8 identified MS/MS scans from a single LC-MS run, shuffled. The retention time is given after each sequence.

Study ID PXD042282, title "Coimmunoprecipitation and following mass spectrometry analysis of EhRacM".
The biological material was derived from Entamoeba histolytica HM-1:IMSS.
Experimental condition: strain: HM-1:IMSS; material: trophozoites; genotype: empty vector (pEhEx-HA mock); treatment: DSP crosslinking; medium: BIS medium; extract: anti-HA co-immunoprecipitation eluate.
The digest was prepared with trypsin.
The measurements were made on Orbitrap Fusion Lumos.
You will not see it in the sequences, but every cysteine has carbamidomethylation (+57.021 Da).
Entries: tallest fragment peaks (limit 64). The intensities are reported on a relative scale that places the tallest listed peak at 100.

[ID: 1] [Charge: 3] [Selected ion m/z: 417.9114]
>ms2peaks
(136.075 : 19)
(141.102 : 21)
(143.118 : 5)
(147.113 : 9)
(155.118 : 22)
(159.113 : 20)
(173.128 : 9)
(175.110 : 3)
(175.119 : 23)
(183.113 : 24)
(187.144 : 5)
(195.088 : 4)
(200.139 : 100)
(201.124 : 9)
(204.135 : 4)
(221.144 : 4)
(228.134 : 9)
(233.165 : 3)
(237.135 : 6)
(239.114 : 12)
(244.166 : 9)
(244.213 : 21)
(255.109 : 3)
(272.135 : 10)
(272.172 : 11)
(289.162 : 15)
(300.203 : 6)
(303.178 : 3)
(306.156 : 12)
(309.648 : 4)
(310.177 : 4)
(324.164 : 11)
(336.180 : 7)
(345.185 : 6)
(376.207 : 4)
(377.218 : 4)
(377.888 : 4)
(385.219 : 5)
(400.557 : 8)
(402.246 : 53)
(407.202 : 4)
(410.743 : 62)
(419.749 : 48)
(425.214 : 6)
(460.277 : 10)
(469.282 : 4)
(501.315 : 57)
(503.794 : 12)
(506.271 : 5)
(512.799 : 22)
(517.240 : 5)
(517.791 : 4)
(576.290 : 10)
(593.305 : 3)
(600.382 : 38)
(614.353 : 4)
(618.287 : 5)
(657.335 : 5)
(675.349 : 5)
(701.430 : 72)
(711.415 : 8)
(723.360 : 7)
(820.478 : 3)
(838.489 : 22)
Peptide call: NISVHTVVLNR
Confidence: near certain, 99%
Ion assignments:
| m/z | ion |
|---|---|
| 175.119 | y1 |
| 289.162 | y2 |
| 402.246 | y3 |
| 501.315 | y4 |
| 600.382 | y5 |
| 701.430 | y6 |
| 838.489 | y7 |
| 419.749 | y7++ |
| 469.282 | y8++ |
| 512.799 | y9++ |
| 228.134 | b2 |
| 376.207 | b7++ |
| 272.135 | y2-NH3 |
| 385.219 | y3-NH3 |
| 820.478 | y7-H2O |
| 410.743 | y7-H2O++ |
| 460.277 | y8-H2O++ |
| 503.794 | y9-H2O++ |
| 200.139 | a2 |
| 173.128 | internal IS-CO |
| 183.113 | internal IS-H2O |
| 201.124 | internal IS |
| 237.135 | internal VH |
| 239.114 | internal HT |
| 306.156 | internal SVH-H2O |
| 324.164 | internal SVH |
| 425.214 | internal SVHT |
tR = 46.4 min

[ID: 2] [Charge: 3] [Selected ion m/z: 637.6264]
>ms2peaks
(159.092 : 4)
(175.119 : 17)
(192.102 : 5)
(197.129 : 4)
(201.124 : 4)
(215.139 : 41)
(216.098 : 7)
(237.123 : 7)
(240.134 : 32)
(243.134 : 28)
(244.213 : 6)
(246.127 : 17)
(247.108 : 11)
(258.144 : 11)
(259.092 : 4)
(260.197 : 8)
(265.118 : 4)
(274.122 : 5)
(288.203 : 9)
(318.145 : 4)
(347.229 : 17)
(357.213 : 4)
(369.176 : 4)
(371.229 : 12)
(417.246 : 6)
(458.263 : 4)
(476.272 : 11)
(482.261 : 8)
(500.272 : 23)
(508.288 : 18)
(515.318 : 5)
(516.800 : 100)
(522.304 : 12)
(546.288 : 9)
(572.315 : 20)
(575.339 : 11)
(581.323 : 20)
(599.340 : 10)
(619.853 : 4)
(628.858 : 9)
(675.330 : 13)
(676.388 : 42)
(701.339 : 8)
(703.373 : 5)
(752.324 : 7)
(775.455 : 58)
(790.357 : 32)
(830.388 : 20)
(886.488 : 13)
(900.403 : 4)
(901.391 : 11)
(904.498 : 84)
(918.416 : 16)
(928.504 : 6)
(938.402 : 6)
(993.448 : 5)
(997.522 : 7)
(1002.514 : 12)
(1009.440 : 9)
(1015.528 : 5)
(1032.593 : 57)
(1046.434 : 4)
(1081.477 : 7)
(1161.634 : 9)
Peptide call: KEISNEEYQDEEEIR
Confidence: near certain, 99%
Ion assignments:
| m/z | ion |
|---|---|
| 175.119 | y1 |
| 288.203 | y2 |
| 417.246 | y3 |
| 546.288 | y4 |
| 675.330 | y5 |
| 790.357 | y6 |
| 918.416 | y7 |
| 1081.477 | y8 |
| 258.144 | b2 |
| 371.229 | b3 |
| 458.263 | b4 |
| 701.339 | b6 |
| 830.388 | b7 |
| 993.448 | b8 |
| 900.403 | y7-H2O |
| 901.391 | y7-NH3 |
| 240.134 | b2-H2O |
Likely co-fragmented peptide: LEKEVTVESIK, 2+, precursor 637.86. Ions: b2 243.134, y2 260.197, y3 347.229, y4 476.272, b4 500.272, y5 575.339, b5 599.340, y6 676.388, y7 775.455, y8 904.498, b8 928.504, b9 1015.528, y9 1032.593, y10 1161.634
tR = 38.7 min

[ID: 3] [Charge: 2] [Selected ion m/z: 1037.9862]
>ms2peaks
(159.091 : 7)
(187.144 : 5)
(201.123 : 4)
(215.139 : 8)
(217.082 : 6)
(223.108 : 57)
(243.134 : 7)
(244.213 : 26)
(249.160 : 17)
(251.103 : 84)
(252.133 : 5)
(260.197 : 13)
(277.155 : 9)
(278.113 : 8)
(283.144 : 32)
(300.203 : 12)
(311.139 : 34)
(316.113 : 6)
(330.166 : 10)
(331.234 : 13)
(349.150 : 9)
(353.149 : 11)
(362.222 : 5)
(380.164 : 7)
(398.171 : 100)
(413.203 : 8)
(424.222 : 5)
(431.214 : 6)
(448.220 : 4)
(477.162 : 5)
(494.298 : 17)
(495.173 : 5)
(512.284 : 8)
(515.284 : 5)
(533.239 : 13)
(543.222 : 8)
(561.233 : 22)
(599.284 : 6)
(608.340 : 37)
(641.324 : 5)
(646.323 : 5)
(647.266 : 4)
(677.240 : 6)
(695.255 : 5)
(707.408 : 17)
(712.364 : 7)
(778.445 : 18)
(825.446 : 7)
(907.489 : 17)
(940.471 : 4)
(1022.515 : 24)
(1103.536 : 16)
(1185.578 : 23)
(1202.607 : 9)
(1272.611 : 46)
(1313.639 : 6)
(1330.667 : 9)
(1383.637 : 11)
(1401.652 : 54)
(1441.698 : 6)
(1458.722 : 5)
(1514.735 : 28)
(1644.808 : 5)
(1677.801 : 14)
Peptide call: SYFYIESYDEAVNYALK
Confidence: near certain, 99%
Ion assignments:
| m/z | ion |
|---|---|
| 260.197 | y2 |
| 331.234 | y3 |
| 494.298 | y4 |
| 608.340 | y5 |
| 707.408 | y6 |
| 778.445 | y7 |
| 907.489 | y8 |
| 1022.515 | y9 |
| 1185.578 | y10 |
| 1272.611 | y11 |
| 1401.652 | y12 |
| 1514.735 | y13 |
| 1677.801 | y14 |
| 251.103 | b2 |
| 398.171 | b3 |
| 561.233 | b4 |
| 1383.637 | y12-H2O |
| 380.164 | b3-H2O |
| 543.222 | b4-H2O |
| 223.108 | a2 |
| 533.239 | a4 |
| 215.139 | internal IE-CO |
| 217.082 | internal ES |
| 243.134 | internal IE |
| 249.160 | internal YI-CO |
| 277.155 | internal YI |
| 278.113 | internal NY |
| 283.144 | internal YF-CO |
| 311.139 | internal YF |
| 316.113 | internal DEA |
| 330.166 | internal IES |
| 349.150 | internal NYA |
| 424.222 | internal FYI |
| 448.220 | internal AVNY |
| 495.173 | internal ESYD |
tR = 81.4 min

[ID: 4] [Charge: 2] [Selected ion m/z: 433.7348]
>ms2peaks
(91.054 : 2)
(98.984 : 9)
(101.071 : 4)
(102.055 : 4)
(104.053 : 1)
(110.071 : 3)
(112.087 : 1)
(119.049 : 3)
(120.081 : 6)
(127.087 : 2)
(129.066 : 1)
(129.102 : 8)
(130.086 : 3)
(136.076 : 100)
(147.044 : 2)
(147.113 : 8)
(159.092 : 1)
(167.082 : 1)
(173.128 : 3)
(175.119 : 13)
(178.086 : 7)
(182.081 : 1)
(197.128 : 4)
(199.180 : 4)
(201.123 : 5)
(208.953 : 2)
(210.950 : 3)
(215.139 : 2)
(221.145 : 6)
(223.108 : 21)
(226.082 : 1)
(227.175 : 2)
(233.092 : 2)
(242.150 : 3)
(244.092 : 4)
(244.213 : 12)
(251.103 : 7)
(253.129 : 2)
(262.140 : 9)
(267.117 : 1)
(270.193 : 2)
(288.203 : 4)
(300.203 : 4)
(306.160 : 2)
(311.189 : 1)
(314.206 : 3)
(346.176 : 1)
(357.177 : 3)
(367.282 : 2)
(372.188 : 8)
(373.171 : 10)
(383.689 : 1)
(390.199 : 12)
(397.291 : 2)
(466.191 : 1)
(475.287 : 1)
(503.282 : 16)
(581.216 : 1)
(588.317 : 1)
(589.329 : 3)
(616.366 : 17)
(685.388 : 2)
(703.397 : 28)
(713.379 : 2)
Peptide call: YSLIQDK
Confidence: near certain, 99%
Ion assignments:
| m/z | ion |
|---|---|
| 147.113 | y1 |
| 262.140 | y2 |
| 390.199 | y3 |
| 503.282 | y4 |
| 616.366 | y5 |
| 703.397 | y6 |
| 251.103 | b2 |
| 129.102 | y1-H2O |
| 130.086 | y1-NH3 |
| 372.188 | y3-H2O |
| 373.171 | y3-NH3 |
| 685.388 | y6-H2O |
| 233.092 | b2-H2O |
| 346.176 | b3-H2O |
| 223.108 | a2 |
| 173.128 | internal SL-CO |
| 199.180 | internal LI-CO |
| 201.123 | internal SL |
| 227.175 | internal LI |
| 242.150 | internal IQ |
| 244.092 | internal QD |
| 314.206 | internal SLI |
| 357.177 | internal IQD |
| 101.071 | immonium Q |
| 136.076 | immonium Y |
tR = 41.1 min

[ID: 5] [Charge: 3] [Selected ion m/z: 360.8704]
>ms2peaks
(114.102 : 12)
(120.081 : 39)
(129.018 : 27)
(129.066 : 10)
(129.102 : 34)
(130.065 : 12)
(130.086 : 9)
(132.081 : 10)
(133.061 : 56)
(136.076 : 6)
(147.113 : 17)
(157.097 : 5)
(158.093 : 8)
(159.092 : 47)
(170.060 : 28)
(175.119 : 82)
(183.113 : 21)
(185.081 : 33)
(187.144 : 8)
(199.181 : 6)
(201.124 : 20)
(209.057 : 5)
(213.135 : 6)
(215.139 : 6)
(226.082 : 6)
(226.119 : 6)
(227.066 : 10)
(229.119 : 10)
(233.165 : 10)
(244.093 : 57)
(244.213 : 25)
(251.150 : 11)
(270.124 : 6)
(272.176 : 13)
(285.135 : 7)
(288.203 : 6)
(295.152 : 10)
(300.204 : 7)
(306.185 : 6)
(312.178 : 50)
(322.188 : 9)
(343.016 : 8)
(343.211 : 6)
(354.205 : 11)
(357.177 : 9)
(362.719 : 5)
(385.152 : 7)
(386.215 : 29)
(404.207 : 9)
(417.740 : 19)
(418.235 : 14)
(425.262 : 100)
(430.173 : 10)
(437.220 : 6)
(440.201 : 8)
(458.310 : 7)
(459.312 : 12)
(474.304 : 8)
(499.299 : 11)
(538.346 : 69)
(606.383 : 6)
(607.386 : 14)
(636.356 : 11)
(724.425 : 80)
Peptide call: LDQWILHR
Confidence: near certain, 99%
Ion assignments:
| m/z | ion |
|---|---|
| 175.119 | y1 |
| 312.178 | y2 |
| 425.262 | y3 |
| 213.135 | y3++ |
| 538.346 | y4 |
| 724.425 | y5 |
| 362.719 | y5++ |
| 229.119 | b2 |
| 357.177 | b3 |
| 158.093 | y1-NH3 |
| 295.152 | y2-NH3 |
| 354.205 | y5-NH3++ |
| 418.235 | y6-NH3++ |
| 201.124 | a2 |
| 244.093 | internal DQ |
| 251.150 | internal LH |
| 430.173 | internal DQW |
| 159.092 | immonium W |
tR = 53.8 min

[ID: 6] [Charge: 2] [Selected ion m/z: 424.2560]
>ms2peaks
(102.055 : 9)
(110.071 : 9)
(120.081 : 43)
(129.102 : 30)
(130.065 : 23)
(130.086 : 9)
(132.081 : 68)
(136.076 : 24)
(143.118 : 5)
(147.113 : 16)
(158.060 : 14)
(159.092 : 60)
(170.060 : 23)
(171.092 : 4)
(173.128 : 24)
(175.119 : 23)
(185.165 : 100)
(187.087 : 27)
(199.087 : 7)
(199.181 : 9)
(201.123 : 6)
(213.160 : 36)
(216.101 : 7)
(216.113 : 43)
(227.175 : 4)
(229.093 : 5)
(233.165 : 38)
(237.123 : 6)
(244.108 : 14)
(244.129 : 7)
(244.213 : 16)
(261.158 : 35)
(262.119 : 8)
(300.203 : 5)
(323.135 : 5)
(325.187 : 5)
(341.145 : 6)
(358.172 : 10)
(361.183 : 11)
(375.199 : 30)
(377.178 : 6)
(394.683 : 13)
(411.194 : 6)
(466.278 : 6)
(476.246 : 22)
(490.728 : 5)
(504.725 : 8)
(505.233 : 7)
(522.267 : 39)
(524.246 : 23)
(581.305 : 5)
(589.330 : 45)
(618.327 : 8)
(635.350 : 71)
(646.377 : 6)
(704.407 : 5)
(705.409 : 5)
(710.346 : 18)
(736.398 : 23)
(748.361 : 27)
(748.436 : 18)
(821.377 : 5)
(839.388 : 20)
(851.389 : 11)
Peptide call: VLLFNNK
Confidence: near certain, 99%
Ion assignments:
| m/z | ion |
|---|---|
| 147.113 | y1 |
| 261.158 | y2 |
| 375.199 | y3 |
| 522.267 | y4 |
| 635.350 | y5 |
| 748.436 | y6 |
| 213.160 | b2 |
| 129.102 | y1-H2O |
| 130.086 | y1-NH3 |
| 244.129 | y2-NH3 |
| 358.172 | y3-NH3 |
| 618.327 | y5-NH3 |
| 185.165 | a2 |
| 120.081 | immonium F |
tR = 52.0 min

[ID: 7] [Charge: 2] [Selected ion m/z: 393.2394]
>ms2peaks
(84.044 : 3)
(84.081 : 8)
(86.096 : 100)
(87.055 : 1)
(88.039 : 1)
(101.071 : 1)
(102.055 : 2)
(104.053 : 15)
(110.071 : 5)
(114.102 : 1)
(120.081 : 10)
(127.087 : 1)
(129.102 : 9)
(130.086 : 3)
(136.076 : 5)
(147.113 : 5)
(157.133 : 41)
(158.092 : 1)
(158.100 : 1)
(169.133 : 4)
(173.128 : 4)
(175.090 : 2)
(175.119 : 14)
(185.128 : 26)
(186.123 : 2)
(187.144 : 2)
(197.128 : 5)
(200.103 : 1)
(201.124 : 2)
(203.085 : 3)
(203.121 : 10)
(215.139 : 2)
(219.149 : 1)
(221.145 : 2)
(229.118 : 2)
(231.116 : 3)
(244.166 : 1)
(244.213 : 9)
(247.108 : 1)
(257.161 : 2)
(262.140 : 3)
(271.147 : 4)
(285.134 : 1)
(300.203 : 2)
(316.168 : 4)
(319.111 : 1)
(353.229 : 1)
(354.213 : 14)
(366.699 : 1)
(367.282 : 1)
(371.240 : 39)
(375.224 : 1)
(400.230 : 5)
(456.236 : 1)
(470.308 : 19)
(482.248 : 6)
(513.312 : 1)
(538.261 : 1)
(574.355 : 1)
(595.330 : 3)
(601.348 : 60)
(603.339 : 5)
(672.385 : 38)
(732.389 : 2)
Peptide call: LAMVPVR
Confidence: near certain, 99%
Ion assignments:
| m/z | ion |
|---|---|
| 175.119 | y1 |
| 371.240 | y3 |
| 470.308 | y4 |
| 601.348 | y5 |
| 672.385 | y6 |
| 185.128 | b2 |
| 316.168 | b3 |
| 158.092 | y1-NH3 |
| 257.161 | y2-NH3 |
| 353.229 | y3-H2O |
| 354.213 | y3-NH3 |
| 157.133 | a2 |
| 169.133 | internal VP-CO |
| 175.090 | internal AM-CO |
| 197.128 | internal VP |
| 203.085 | internal AM |
| 203.121 | internal MV-CO |
| 231.116 | internal MV |
| 86.096 | immonium L/I |
| 104.053 | immonium M |
tR = 47.2 min

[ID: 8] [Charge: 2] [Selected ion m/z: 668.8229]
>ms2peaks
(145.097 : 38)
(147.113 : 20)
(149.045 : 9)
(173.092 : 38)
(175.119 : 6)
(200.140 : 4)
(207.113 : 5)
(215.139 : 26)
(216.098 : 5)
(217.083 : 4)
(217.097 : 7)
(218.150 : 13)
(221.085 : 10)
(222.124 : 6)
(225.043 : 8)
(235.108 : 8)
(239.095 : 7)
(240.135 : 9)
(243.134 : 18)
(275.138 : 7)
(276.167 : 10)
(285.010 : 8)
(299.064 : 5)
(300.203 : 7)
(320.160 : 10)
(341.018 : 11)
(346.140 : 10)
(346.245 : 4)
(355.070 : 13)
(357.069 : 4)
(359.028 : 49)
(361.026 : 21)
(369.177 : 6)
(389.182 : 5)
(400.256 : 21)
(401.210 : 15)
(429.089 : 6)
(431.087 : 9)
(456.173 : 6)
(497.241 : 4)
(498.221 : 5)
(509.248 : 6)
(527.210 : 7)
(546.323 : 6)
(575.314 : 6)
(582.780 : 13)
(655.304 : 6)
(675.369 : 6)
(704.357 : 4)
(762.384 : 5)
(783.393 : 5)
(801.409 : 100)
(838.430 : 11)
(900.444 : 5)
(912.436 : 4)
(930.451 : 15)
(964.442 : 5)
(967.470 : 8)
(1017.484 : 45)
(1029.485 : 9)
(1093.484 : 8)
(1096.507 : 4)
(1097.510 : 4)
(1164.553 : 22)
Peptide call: TAFSEPENDAKK
Confidence: very likely, 95%
Ion assignments:
| m/z | ion |
|---|---|
| 147.113 | y1 |
| 346.245 | y3 |
| 575.314 | y5 |
| 704.357 | y6 |
| 801.409 | y7 |
| 401.210 | y7++ |
| 930.451 | y8 |
| 1017.484 | y9 |
| 509.248 | y9++ |
| 1164.553 | y10 |
| 582.780 | y10++ |
| 173.092 | b2 |
| 320.160 | b3 |
| 783.393 | y7-H2O |
| 912.436 | y8-H2O |
| 389.182 | b4-H2O |
| 145.097 | a2 |
| 200.140 | internal AK |
| 207.113 | internal FS-CO |
| 217.083 | internal SE |
| 217.097 | internal FS-H2O |
| 235.108 | internal FS |
| 456.173 | internal PEND |
| 527.210 | internal PENDA |
| 655.304 | internal PENDAK |
tR = 27.6 min